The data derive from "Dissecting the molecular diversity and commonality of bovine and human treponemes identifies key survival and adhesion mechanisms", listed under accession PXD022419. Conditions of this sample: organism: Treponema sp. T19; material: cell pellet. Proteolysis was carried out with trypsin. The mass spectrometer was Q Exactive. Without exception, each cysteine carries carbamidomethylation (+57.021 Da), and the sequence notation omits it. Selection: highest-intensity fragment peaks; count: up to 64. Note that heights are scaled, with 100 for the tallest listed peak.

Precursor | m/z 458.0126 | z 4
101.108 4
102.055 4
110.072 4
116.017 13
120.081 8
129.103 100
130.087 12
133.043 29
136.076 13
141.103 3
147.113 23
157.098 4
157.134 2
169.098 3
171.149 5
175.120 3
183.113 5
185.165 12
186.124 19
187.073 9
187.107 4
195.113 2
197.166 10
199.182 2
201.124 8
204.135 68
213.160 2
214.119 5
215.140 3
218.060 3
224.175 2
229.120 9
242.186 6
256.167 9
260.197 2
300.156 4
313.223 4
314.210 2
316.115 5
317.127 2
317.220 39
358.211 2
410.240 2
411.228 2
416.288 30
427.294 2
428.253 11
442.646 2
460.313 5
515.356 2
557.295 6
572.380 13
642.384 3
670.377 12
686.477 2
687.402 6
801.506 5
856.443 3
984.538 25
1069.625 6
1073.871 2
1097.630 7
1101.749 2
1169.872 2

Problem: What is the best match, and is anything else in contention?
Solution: KLADELKGELCGVVLGK
Probability correct: 99%
Next best: none close

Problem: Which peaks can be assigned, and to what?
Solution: 101.108 -> a(1) | 102.055 -> imm E | 129.103 -> y(1)-18 | 130.087 -> y(1)-17 | 133.043 -> imm C(cam) | 147.113 -> y(1) | 157.098 -> internal GV | 185.165 -> internal VL-28 | 186.124 -> y(2)-18 | 187.073 -> internal AD | 187.107 -> y(2)-17 | 204.135 -> y(2) | 213.160 -> internal VL | 218.060 -> internal CG | 224.175 -> b(2)-18 | 242.186 -> b(2) | 256.167 -> internal GVV | 300.156 -> internal LAD | 313.223 -> b(3) | 316.115 -> internal ADE | 317.127 -> internal CGV | 317.220 -> y(3) | 410.240 -> b(4)-18 | 411.228 -> b(4)-17 | 416.288 -> y(4) | 428.253 -> b(4) | 515.356 -> y(5) | 557.295 -> b(5) | 572.380 -> y(6) | 642.384 -> a(6) | 670.377 -> b(6) | 984.538 -> b(9) | 1069.625 -> a(10) | 1097.630 -> b(10)

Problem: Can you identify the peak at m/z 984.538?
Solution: m/z 984.538 is due to b(9), that is, the first 9 residues (KLADELKGE), charge 1+.